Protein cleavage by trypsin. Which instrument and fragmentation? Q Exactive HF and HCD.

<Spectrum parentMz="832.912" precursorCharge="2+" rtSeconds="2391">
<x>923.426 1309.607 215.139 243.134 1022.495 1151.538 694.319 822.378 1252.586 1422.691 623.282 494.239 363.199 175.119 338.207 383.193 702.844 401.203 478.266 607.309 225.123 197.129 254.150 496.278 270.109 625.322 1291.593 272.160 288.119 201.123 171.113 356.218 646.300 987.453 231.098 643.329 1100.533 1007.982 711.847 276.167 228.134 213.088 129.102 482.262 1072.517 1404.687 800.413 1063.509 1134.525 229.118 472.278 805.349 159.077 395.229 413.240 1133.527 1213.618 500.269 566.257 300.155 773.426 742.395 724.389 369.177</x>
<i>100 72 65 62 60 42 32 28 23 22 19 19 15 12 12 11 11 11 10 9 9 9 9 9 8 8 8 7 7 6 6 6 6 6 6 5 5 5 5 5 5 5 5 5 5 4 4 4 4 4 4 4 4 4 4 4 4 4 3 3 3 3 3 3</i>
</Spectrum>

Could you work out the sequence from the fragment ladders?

Converting the precursor at m/z 832.912 (2+) to neutral mass gives 1663.809 Da.

y series (read from the C-terminus; start 19.018, water plus a proton):
y1 175.119: +156.101 = R
y2 276.167: +101.048 = T
y3 363.199: +87.032 = S
y4 494.239: +131.040 = M
y5 623.282: +129.043 = E
y6 694.319: +71.037 = A
y7 822.378: +128.059 = Q
y8 923.426: +101.048 = T
y9 1022.495: +99.069 = V
y10 1151.538: +129.043 = E
y11 1252.586: +101.048 = T
y12 1309.607: +57.021 = G
y13 1422.691: +113.084 = L/I
Delta (MH+ - last y): 242.13 = a gap, perhaps E + L/I, or K + N

Reading the b ions from the N-terminus, with a proton (1.007) as the start:
b2 243.134: +242.127 = a gap, perhaps E + L/I, or K + N
b3 356.218: +113.084 = L/I
b4 413.240: +57.022 = G
b6 643.329: +230.089 = a gap, perhaps E + T, or M + V
b7 742.395: +99.066 = V

Putting the steps together: (242.127 Da)LGTEVTQAEMSTR. This is not a full sequence. I and L are not distinguished.

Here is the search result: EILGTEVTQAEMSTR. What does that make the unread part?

242.127: EI, 242.127 by calculation
The peptide's calculated mass is 1663.809 Da.

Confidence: 99%
Peaks accounted for: 159.077 int GT, 171.113 int LG, 175.119 y1, 201.123 int VT, 213.088 int TE-H2O, 215.139 a2, 225.123 b2-H2O, 229.118 int EV, 231.098 int TE, 243.134 b2, 254.150 int LGT-H2O, 270.109 int GTE-H2O, 272.160 int LGT, 276.167 y2, 288.119 int GTE, 338.207 b3-H2O, 356.218 b3, 363.199 y3, 395.229 b4-H2O, 401.203 int LGTE, 413.240 b4, 494.239 y4, 496.278 b5-H2O, 623.282 y5, 625.322 b6-H2O, 643.329 b6, 646.300 y12-H2O^2, 694.319 y6, 702.844 y13-H2O^2, 711.847 y13^2, 724.389 b7-H2O, 742.395 b7, 805.349 y7-NH3, 822.378 y7, 923.426 y8, 1022.495 y9, 1133.527 y10-H2O, 1134.525 y10-H2O 13C, 1151.538 y10, 1252.586 y11, 1291.593 y12-H2O, 1309.607 y12, 1404.687 y13-H2O, 1422.691 y13